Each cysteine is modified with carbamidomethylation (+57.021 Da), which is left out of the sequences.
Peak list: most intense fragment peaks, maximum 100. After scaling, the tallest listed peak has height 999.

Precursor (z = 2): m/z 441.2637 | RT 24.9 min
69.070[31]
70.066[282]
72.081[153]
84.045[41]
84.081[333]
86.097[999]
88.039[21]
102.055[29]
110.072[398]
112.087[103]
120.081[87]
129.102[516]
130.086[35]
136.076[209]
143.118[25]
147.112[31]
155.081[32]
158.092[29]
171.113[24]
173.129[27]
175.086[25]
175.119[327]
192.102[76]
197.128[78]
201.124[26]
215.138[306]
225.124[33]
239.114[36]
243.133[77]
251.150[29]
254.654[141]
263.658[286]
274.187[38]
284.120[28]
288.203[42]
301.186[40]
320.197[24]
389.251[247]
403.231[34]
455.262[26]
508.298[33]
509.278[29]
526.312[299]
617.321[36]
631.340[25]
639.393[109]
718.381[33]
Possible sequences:
  ELIHTIR (high)
PTMs: none
Backbone bonds with an ion: 5 of 6
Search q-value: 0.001
Fragment assignments:
  84.05 immonium E-H2O
  86.10 immonium L/I
  102.06 a(1)
  110.07 immonium H
  112.09 immonium R-NH3
  158.09 y(1)-NH3
  175.12 y(1)
  215.14 a(2)
  225.12 b(2)-H2O
  239.11 internal HT
  243.13 b(2)
  251.15 internal IH
  254.65 y(4)-H2O^2+
  263.66 y(4)^2+
  288.20 y(2)
  320.20 y(5)^2+
  389.25 y(3)
  508.30 y(4)-H2O
  509.28 y(4)-NH3
  526.31 y(4)
  639.39 y(5)

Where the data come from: The analysed material came from Hyphomicrobium sp. MC8b. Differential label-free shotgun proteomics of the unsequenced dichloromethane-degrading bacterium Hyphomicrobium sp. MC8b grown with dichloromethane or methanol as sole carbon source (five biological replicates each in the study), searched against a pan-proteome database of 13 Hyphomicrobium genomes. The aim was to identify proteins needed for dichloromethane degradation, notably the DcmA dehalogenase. Sample details: strain: MC8b; material: cells; medium: mineral minimal medium; time: exponential phase; genome: PRJEB40967. Protein cleavage by trypsin. Acquisition was done on Q Exactive HF.